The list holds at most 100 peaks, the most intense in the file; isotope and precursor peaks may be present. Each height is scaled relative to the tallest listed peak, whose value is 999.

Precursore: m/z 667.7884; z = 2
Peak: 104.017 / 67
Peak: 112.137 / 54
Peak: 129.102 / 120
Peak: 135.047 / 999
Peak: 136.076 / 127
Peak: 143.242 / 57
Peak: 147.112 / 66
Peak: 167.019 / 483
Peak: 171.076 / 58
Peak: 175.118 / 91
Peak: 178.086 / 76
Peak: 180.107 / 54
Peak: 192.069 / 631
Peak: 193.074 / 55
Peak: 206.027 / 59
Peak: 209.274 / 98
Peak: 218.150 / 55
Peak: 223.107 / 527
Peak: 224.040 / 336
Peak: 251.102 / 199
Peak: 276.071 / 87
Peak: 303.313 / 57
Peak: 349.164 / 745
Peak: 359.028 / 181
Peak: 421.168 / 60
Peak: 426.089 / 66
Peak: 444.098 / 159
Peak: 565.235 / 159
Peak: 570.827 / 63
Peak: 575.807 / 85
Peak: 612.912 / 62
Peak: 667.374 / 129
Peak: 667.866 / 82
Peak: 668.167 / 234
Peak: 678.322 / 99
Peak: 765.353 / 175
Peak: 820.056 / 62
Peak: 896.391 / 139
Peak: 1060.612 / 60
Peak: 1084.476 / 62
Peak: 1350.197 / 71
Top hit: SYSTMSITDC[+71.0371]R 99%
Modified residues: propionamide on C10 | Formula: C53H87N15O21S2 | Theoretical neutral mass: 1333.5642 Da | Precursor mass error: -1.5 ppm | Intensity explained: 34% | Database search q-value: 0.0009 | Organism: Bos taurus | Precursor neutral mass: 1333.562 Da | Specificity: one end was not made by the enzyme | Residues the ladder does not order: S1-Y2, S3-T4, T8-D9
What each peak is: 349.164 -> y2; 223.107 -> a2; 251.102 -> b2; 765.353 -> y6; 565.235 -> y4; 896.391 -> y7; 136.076 -> imm Y; 678.322 -> y5; 175.118 -> y1; 1084.476 -> y9; 421.168 -> b4-H2O

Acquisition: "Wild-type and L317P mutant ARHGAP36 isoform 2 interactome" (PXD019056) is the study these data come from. The sample originates from Mus musculus. Experimental condition: strain: NIH-3T3; material: fibroblast cells; treatment: retroviral transduction of ARHGAP36-LAP; time: 24 hours after transduction; medium: DMEM with 10% calf serum; extract: LAP tandem affinity purification (anti-GFP and S-protein beads), on-bead digest. The sample was digested using trypsin.